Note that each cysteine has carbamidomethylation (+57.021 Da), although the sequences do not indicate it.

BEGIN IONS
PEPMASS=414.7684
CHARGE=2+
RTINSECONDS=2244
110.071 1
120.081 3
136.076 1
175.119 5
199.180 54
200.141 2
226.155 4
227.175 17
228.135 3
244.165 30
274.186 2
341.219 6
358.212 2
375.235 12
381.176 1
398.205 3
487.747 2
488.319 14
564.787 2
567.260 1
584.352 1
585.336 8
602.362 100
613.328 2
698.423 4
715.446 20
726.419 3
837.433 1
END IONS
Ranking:
1. LLNLTVR, 99%
Calculated mass: 827.5229 Da
Precursor error: -0.8 ppm
Matched intensity: 82%
Neutral mass: 827.522 Da
Order not shown by the fragments: none
Ion assignments:
- 175.119: y1
- 274.186: y2
- 375.235: y3
- 488.319: y4
- 602.362: y5
- 715.446: y6
- 227.175: b2
- 341.219: b3
- 358.212: y3-NH3
- 584.352: y5-H2O
- 585.336: y5-NH3
- 698.423: y6-NH3
- 199.180: a2
- 200.141: internal LN-CO
- 228.135: internal LN

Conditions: Recorded for this sample: run type: standard. Precursor fragmentation: HCD. Sample: chemically synthesised peptides.